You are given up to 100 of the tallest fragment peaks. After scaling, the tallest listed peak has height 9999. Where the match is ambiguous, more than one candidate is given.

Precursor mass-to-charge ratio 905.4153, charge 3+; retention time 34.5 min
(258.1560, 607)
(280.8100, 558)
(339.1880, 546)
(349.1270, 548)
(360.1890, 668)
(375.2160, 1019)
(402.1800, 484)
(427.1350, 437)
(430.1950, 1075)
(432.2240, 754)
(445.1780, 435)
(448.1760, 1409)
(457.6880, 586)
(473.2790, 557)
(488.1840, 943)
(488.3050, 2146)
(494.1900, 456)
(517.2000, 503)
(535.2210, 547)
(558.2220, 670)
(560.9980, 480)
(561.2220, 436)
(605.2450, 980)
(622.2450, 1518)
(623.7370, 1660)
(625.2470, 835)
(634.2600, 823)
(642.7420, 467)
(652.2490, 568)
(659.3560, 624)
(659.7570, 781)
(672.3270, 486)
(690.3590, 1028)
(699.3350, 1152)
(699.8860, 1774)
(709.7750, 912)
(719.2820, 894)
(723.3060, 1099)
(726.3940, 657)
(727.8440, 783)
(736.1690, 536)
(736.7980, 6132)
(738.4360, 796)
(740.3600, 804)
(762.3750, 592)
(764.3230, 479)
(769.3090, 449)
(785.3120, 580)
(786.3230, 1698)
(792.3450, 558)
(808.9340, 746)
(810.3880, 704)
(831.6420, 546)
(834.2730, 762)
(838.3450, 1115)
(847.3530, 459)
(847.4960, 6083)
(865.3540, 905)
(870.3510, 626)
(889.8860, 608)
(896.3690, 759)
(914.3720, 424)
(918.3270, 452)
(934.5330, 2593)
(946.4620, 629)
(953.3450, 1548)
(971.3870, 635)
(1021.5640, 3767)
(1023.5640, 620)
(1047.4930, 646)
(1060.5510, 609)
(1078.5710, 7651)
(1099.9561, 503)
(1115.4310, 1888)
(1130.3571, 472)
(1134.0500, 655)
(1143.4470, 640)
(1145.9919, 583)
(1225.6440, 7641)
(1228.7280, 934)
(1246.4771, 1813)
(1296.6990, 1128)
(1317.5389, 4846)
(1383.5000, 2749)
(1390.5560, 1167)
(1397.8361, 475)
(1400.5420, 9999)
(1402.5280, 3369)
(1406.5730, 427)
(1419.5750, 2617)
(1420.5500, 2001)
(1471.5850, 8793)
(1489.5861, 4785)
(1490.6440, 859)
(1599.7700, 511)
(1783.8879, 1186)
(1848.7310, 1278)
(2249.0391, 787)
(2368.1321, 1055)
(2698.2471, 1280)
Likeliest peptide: C[Propionamide]SSVSSYQSDMATAFGSSPYVIVEK - 0.70; else another sequence or form - 0.30
Observed mass: 2713.224 Da
Matched peaks: 1400.5420 b13-H2O, 1471.5850 b14-H2O, 1078.5710 y10, 1225.6440 y11, 847.4960 y7, 1489.5861 b14, 1021.5640 y9, 934.5330 y8, 488.3050 y4, 1115.4310 b10, 1246.4771 b11, 622.2450 b6, 1783.8879 y17-H2O, 1296.6990 y12, 690.3590 y13-H2O 2+, 2249.0391 y21-H2O, 1134.0500 y21 2+, 1060.5510 y10-H2O, 785.3120 b7, 473.2790 int. PYVI, 535.2210 b5, 517.2000 b5-H2O, 494.1900 int. YQSD

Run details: The sample originates from Phytophthora nicotianae. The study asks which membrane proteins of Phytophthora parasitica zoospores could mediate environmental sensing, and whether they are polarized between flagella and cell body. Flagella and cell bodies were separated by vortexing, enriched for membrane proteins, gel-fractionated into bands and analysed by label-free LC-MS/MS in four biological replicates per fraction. The proteins had been digested by trypsin. Mass spectrometer used: timsTOF Pro.